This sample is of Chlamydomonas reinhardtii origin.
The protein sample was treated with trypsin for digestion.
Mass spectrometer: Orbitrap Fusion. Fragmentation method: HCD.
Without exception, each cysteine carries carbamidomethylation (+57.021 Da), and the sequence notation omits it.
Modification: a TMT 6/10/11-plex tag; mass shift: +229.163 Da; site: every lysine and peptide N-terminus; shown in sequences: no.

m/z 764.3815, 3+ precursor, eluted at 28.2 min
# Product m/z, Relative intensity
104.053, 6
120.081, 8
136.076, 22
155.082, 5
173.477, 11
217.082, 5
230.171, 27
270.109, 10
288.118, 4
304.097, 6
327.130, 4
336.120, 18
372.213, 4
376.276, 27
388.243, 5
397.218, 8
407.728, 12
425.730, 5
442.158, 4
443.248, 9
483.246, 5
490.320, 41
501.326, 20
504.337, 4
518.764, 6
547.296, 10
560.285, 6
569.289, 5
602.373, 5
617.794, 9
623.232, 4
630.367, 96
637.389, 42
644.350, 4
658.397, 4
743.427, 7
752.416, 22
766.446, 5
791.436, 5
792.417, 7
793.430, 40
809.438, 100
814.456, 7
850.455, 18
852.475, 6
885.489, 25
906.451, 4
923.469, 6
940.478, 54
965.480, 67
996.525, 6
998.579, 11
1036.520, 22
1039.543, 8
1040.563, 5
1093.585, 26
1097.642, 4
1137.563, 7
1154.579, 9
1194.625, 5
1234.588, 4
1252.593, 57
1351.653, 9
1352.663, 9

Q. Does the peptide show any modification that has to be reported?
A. No modifications to list.

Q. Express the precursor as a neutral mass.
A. 2290.123 Da. Working: subtract the proton mass 1.00728 from the m/z, then multiply by 3.

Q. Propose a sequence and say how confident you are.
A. GTLEYGDATDVMGDFNK
How sure: firm

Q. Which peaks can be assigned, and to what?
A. 104.053 [immonium M]; 120.081 [immonium F]; 136.076 [immonium Y]; 217.082 [int. TD]; 230.171 [intact tag]; 270.109 [int. DAT-H2O]; 288.118 [int. DAT]; 304.097 [int. MGD]; 336.120 [int. YGD]; 376.276 [y1]; 388.243 [b2]; 490.320 [y2]; 501.326 [b3]; 602.373 [a4]; 630.367 [b4]; 637.389 [y3]; 752.416 [y4]; 792.417 [y5-NH3]; 793.430 [b5]; 809.438 [y5]; 850.455 [b6]; 940.478 [y6]; 965.480 [b7]; 1036.520 [b8]; 1039.543 [y7]; 1137.563 [b9]; 1154.579 [y8]; 1234.588 [b10-H2O]; 1252.593 [b10]; 1351.653 [b11]; 1352.663 [b11 isotope]